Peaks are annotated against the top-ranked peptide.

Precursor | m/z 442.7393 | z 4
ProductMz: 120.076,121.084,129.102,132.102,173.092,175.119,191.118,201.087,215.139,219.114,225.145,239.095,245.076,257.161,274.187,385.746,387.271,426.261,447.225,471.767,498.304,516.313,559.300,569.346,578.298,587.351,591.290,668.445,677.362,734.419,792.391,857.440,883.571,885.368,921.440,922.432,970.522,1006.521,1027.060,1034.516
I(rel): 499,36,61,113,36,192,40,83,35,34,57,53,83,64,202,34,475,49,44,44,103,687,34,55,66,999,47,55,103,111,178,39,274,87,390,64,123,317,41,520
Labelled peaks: 175.119 = y1 +R, 274.187 = y2 +V, 387.271 = y3 +I, 516.313 = y4 +E, 587.351 = y5 +A, 734.419 = y6 +F, 578.298 = b5, 677.362 = b6 +V, 792.391 = b7 +D, 921.440 = b8 +E, 1034.516 = b9 +L, 257.161 = y2-NH3, 498.304 = y4-H2O, 857.440 = b8-CH4SO, 970.522 = b9-CH4SO, 1006.521 = a9, 173.092 = internal-AE-CO, 191.118 = internal-FA-CO, 201.087 = internal-AE, 219.114 = internal-FA, 245.076 = internal-DE
Matches: {"KSKSM(+15.99)VDELFAEIVR": 0.99}
Mods: oxidation on M5; Formula: C77H130N20O25S; Theoretical neutral mass: 1766.9237 Da; Error: +2.5 ppm; Backbone bonds with an ion: 10 of 14; Protein: Ras-related protein Rap-2c (RAP2C, Q9Y3L5); Residues: 148-162; Species: Homo sapiens

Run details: Source organism: Homo sapiens. The sample: strain: C1R.B*07:02; material: B-lymphoblastoid cells; genotype: transfected with HLA-B*07:02; treatment: uninfected; extract: HLA class I peptides immunopurified with W6/32 antibody; fraction: pool 7. The peptides went into the measurement without being digested by a protease. The measurements were made on Q Exactive.